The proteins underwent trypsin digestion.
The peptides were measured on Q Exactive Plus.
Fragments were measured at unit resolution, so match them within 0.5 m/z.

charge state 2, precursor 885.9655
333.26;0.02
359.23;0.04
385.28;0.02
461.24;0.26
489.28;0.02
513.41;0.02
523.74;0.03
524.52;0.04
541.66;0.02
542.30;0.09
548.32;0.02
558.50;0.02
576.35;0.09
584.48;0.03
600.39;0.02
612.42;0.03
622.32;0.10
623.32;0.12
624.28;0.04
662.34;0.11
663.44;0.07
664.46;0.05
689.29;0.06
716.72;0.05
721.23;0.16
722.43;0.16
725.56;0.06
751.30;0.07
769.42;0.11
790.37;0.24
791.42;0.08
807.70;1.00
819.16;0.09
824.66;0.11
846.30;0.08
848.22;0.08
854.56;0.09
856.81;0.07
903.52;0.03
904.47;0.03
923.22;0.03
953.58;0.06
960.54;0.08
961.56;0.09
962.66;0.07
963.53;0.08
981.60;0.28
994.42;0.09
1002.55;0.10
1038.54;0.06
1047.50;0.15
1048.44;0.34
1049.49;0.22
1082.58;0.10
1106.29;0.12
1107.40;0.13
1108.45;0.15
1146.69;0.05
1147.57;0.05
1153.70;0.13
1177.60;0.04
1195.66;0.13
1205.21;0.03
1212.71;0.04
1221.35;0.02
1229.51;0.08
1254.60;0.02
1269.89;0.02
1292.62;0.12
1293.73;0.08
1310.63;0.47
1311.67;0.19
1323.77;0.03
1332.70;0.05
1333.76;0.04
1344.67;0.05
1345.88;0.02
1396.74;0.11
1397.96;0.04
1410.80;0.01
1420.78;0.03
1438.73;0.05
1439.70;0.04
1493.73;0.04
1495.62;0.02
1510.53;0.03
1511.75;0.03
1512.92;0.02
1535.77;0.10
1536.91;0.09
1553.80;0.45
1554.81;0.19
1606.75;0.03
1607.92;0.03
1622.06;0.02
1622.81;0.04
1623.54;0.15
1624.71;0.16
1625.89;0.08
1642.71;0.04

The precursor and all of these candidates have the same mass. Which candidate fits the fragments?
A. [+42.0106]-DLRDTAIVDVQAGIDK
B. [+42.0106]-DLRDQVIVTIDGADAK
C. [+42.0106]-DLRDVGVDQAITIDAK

Choice B, [+42.0106]-DLRDQVIVTIDGADAK.

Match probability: 90%
Assignments: 333.26 (y3) | 461.24 (y5) | 576.35 (y6) | 689.29 (y7) | 790.37 (y8) | 1002.55 (y10) | 1344.67 (y13) | 807.70 (y15 2+) | 542.30 (b4) | 769.42 (b6) | 981.60 (b8) | 1082.58 (b9) | 1195.66 (b10) | 1310.63 (b11) | 1438.73 (b13) | 1553.80 (b14) | 1212.71 (y12-NH3) | 751.30 (b6-H2O) | 963.53 (b8-H2O) | 1177.60 (b10-H2O) | 1292.62 (b11-H2O) | 1420.78 (b13-H2O) | 1535.77 (b14-H2O) | 1606.75 (b15-H2O) | 854.56 (a7) | 953.58 (a8) | 1410.80 (a13) | 791.42 (y8 iso1) | 1311.67 (b11 iso1) | 1439.70 (b13 iso1) | 1536.91 (b14-H2O iso1) | 1554.81 (b14 iso1)